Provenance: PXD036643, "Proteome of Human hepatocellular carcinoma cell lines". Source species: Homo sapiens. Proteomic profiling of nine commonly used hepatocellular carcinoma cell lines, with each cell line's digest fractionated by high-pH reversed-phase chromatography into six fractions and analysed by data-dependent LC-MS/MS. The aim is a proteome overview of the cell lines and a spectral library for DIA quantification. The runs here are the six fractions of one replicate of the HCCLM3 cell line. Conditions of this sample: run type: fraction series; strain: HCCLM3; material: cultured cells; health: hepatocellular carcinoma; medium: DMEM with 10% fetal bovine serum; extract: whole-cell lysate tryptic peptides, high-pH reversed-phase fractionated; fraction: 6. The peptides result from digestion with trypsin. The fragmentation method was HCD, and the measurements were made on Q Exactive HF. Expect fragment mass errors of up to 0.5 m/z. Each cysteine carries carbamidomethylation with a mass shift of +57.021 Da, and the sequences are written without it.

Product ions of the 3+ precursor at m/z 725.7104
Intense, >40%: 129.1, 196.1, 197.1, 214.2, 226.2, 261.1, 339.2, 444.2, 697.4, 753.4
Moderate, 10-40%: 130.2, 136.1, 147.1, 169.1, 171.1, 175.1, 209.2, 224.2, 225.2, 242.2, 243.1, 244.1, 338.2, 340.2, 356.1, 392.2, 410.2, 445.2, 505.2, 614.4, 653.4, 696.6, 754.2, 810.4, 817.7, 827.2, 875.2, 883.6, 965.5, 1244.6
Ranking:
1) QLNADEISLRPAQSFLMNK 99%
Mods: none
Elemental formula: C94H155N27O30S
Bond coverage: 9 of 18
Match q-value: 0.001
Organism: Homo sapiens
Observed mass: 2174.109 Da
Peak annotations: y2 at 261.1; y1-H2O at 129.1; a2 at 214.2; y13++ or b14-H2O++ at 753.4; y3 at 392.2; b2-H2O at 224.2; y15++ at 875.2; y12++ at 696.6; b16-H2O++ at 883.6; y1 at 147.1; b4-NH3 at 410.2; y4 at 505.2; b3-H2O at 338.2; y14++ at 817.7; y2-H2O at 243.1; b2 at 242.2; b3 at 356.1